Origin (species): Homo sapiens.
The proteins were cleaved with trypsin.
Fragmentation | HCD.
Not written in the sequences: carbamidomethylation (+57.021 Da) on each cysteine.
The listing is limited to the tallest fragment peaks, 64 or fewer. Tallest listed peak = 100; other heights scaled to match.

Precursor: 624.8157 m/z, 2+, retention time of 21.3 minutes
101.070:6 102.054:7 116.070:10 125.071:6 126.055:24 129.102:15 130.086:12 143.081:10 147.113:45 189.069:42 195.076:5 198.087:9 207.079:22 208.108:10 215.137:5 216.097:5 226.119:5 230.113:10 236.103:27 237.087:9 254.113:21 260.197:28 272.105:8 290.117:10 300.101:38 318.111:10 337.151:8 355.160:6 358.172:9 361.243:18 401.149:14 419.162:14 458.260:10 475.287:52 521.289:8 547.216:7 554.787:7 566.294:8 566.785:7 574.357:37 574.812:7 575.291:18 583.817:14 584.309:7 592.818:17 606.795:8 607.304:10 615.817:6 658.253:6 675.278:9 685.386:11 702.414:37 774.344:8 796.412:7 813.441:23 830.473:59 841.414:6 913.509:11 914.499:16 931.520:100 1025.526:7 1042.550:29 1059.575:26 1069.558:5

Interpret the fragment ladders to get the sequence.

The precursor is at m/z 624.8157, its charge is 2+, and its neutral mass is 1247.617 Da.

Reading the y ions from the C-terminus, with water plus a proton (19.018) as the start:
y1 147.113: +128.095 = K
y2 260.197: +113.084 = L/I
y3 361.243: +101.046 = T
y4 475.287: +114.044 = N
y5 574.357: +99.070 = V
y6 702.414: +128.057 = Q
y7 830.473: +128.059 = Q
y8 931.520: +101.047 = T
y9 1059.575: +128.055 = Q
MH+ minus the last y ion: 189.05 = M(+15.99) with the terminal +42.01

b ladder (N-terminus first), start = proton (1.007):
b2 318.111: +317.104 = a gap that may be M + W (this step gives no order)
b3 419.162: +101.051 = T
b4 547.216: +128.054 = Q
b5 675.278: +128.062 = Q
b6 774.344: +99.066 = V

Peptide: (ac)-M(ox)QTQQVNTLK | calculated mass: 1247.618 Da. The mass differences alone cannot distinguish L from I.

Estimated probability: 99%
Assignments:
imm Q: 101.070
y1-18: 129.102
y1-17: 130.086
y1: 147.113
internal NT-18: 198.087
internal TL: 215.137
internal NT: 216.097
internal QT: 230.113
b2-64: 254.113
y2: 260.197
a2: 290.117
b2-18: 300.101
b2: 318.111
b3-64: 355.160
internal QTQ: 358.172
y3: 361.243
b3-18: 401.149
b3: 419.162
y4-17: 458.260
y4: 475.287
y9-18^2: 521.289
b4: 547.216
y5: 574.357
parent-64^2: 592.818
parent-18^2: 615.817
b5-17: 658.253
b5: 675.278
y6-17: 685.386
y6: 702.414
b6: 774.344
y7-17: 813.441
y7: 830.473
y8-18: 913.509
y8-17: 914.499
y8: 931.520
y9-17: 1042.550
y9: 1059.575